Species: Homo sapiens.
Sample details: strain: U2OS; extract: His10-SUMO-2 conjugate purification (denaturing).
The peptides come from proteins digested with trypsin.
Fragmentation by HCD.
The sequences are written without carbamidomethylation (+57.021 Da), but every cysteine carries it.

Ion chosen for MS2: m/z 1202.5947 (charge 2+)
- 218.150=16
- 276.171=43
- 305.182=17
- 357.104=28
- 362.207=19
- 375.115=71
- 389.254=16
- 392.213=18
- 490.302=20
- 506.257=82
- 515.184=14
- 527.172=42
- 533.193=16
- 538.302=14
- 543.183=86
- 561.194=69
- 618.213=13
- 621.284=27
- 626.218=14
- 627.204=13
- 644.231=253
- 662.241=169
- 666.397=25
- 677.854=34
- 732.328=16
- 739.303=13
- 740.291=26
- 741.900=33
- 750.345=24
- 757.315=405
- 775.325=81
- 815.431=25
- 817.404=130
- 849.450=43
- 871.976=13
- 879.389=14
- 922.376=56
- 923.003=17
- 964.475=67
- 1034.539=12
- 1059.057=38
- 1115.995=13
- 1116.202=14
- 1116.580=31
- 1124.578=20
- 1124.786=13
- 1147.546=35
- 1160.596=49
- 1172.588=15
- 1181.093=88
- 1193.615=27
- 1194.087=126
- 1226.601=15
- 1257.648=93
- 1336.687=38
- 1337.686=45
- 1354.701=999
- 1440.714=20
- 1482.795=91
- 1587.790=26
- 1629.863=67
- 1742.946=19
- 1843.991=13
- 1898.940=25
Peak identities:
- 218.15: y2
- 276.17: internal FK
- 305.18: y3
- 357.10: b3-H2O
- 362.21: internal TLF
- 375.12: b3
- 389.25: internal LFK
- 392.21: y4
- 490.30: internal TLFK
- 506.26: y5
- 538.30: internal PPPVF
- 543.18: b4-H2O
- 561.19: b4
- 621.28: y6
- 644.23: b5-H2O
- 662.24: b5
- 677.85: y13^2
- 741.90: y14^2
- 757.32: b6-H2O
- 775.33: b6
- 815.43: y15^2
- 817.40: y8
- 871.98: y16^2
- 964.48: y9
- 1059.06: y19^2
- 1116.58: y20^2
- 1147.55: b9
- 1160.60: y11
- 1194.09: p-NH3^2
- 1257.65: y12
- 1336.69: y13-H2O
- 1337.69: y13-H2O isotope
- 1354.70: y13
- 1440.71: b12
- 1482.80: y14
- 1587.79: b13
- 1629.86: y15
- 1742.95: y16
- 1843.99: y17
- 1898.94: b16
Best match: [Carbamyl]-EDSWTLFKPPPVFPVDNSSAK, 0.99
Mods: carbamylation on the N-terminus; Formula: C111H162N26O34; Theoretical neutral mass: 2403.1747 Da; Precursor error: +0.1 ppm; Explained intensity: 86%; Cleavages seen: 17 of 20; Protein's organism: Homo sapiens; Measured neutral mass: 2403.175 Da; Stretches of unproven order: P11-V12, P14-V15, A20-K21